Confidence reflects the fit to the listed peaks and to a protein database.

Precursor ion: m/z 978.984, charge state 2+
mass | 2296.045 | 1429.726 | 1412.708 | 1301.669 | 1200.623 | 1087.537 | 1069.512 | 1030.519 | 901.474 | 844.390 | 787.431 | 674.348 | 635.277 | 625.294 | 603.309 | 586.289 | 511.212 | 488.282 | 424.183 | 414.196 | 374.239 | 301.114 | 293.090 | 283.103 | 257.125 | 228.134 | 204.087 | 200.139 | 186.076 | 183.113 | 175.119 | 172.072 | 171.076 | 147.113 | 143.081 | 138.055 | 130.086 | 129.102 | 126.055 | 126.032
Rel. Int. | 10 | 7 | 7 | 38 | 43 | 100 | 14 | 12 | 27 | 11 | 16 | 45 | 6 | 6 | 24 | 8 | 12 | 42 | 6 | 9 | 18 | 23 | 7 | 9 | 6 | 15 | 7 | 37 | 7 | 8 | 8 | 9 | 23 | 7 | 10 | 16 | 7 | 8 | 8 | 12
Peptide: NLN[+0.9840]GQQTLGENIADNGGIK
P(correct): 0.90
Lower-ranked matches: NLNGQ[+0.9840]QTLGENIADNGGIK [0.05]
The peaks do not settle the modification site.
Molecular formula: C80H133N25O32
Monoisotopic mass: 1955.9548 Da
Matched intensity: 76%
Source protein: Endothelin-converting enzyme 1 (A0A913Y2U5)
Protein positions: 656-674
Precursor neutral mass: 1955.953 Da
Order not shown by the fragments: N1-L2, N3-Q5, G16-I18
Fragment matches (best match): 147.113 -> y_1+, 374.239 -> y_4+, 488.282 -> y_5+, 603.309 -> y_6+, 674.348 -> y_7+, 787.431 -> y_8+, 901.474 -> y_9+, 1030.519 -> y_10+, 1087.537 -> y_11+, 1200.623 -> y_12+, 1301.669 -> y_13+, 1429.726 -> y_14+, 228.134 -> b_2+, 129.102 -> y_1-H2O+, 130.086 -> y_1-NH3+, 586.289 -> y_6-NH3+, 1412.708 -> y_14-NH3+, 511.212 -> b_5-NH3+, 200.139 -> a_2+, 172.072 -> int. NG, 257.125 -> int. QQ, 301.114 -> int. N[+0.9840]GQ, 414.196 -> int. LN[+0.9840]GQ

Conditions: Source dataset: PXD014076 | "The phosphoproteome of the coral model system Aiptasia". Sample origin: Exaiptasia diaphana. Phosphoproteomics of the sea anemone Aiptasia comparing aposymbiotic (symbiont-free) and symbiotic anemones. Peptides were generated by digestion with trypsin. Fragment peaks have been charge-reduced to 1+ wherever their charge could be determined.